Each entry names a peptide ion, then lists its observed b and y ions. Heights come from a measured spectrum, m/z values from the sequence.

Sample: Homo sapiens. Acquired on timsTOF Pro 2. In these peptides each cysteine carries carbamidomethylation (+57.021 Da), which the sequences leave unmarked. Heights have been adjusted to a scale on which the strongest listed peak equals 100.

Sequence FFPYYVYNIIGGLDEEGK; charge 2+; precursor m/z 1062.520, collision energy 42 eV
295.144,54.8[b2] 333.177,87.5[y3] 577.246,49.0[y5] 690.330,26.9[y6] 718.324,19.2[b5] 747.352,24.0[y7] 804.373,100.0[y8] 817.392,29.8[b6] 917.457,51.9[y9] 980.455,46.1[b7]
1030.542,24.0[y10] 1094.498,9.6[b8] 1144.584,58.6[y11] 1207.582,53.9[b9] 1307.648,21.2[y12] 1320.666,25.0[b10] 1569.780,49.0[y14]

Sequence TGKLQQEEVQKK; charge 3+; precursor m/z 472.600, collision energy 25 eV
287.171,36.8[b3] 328.690,52.1[b6²⁺] 400.255,32.2[b4] 403.266,41.5[y3] 457.733,43.3[b8²⁺] 502.335,39.8[y4] 528.314,13.5[b5] 565.314,46.2[y9²⁺] 629.362,91.8[y10²⁺] 631.377,38.6[y5]
656.373,28.7[b6] 657.872,100.0[y11²⁺] 760.420,55.6[y6] 785.415,25.1[b7] 888.479,12.3[y7] 914.458,31.0[b8] 1141.585,6.4[b10]

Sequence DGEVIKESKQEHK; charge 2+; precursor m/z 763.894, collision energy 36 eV
284.172,41.9[y2] 302.098,88.7[b3] 401.167,57.3[b4] 413.214,50.8[y3] 514.251,48.4[b5] 541.273,46.0[y4] 669.368,100.0[y5] 756.400,29.0[y6] 771.388,43.6[b7] 858.420,16.9[b8]
885.442,33.1[y7] 986.515,46.0[b9] 1013.537,31.4[y8] 1126.621,29.8[y9] 1243.616,16.9[b11]

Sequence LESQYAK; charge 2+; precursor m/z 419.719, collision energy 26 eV
243.134,35.6[b2] 381.213,51.0[y3] 458.225,49.0[b4] 509.272,45.6[y4] 596.304,100.0[y5] 621.288,30.2[b5] 692.325,24.8[b6] 725.346,58.4[y6]

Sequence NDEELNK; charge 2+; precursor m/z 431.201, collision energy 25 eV
230.077,7.8[b2] 261.156,15.3[y2] 359.120,25.1[b3] 374.240,54.1[y3] 488.162,15.5[b4] 503.282,86.8[y4] 601.246,5.7[b5] 632.325,100.0[y5] 715.289,6.5[b6] 747.352,66.0[y6]